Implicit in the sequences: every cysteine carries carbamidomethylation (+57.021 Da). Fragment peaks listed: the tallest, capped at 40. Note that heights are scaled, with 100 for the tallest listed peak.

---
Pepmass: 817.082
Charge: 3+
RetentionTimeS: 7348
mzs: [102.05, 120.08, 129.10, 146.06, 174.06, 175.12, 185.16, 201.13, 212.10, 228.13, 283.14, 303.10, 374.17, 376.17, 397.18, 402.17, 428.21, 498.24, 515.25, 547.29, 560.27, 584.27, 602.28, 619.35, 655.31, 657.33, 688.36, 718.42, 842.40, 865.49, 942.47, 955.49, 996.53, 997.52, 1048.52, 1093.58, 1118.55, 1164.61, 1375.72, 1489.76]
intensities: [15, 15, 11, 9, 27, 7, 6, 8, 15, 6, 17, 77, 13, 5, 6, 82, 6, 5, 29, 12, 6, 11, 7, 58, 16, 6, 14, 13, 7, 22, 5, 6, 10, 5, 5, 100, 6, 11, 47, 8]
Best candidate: (ac)-MEVISASSLNPNAPMFVPLAYR
Reliability: almost certain
Other contenders: none close
Modified residues: acetylation on the N-terminus | Calculated mass: 2448.2181 Da | Intensity explained: 89% | Bonds covered: 14 of 21 | Measured neutral mass: 2448.224 Da
What each peak is: y9+ at 1093.58, b3+ at 402.17, b2+ at 303.10, y5+ at 619.35, y12+ at 1375.72, b4+ at 515.25, b1+ at 174.06, y7+ at 865.49, PNA internal at 283.14, b6-H2O+ at 655.31, NP internal at 212.10, immonium F at 120.08, immonium E at 102.05, y12++ at 688.36, a3+ at 374.17, y6+ at 718.42, y9++ at 547.29, b5-H2O+ at 584.27, y10+ at 1164.61, y8+ at 996.53, a1+ at 146.06, y13+ at 1489.76, y1+ at 175.12, b5+ at 602.28, NPNA internal at 397.18, LN internal at 228.13, PMF internal at 376.17

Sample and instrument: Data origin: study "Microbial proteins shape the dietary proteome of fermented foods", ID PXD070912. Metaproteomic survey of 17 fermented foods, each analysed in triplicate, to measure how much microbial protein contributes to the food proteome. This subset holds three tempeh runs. Experimental condition: material: tempeh; extract: SDS lysate, S-Trap tryptic peptides. The peptides result from digestion with trypsin. Mass spectrometer: Orbitrap Exploris 480. Fragmentation method: HCD.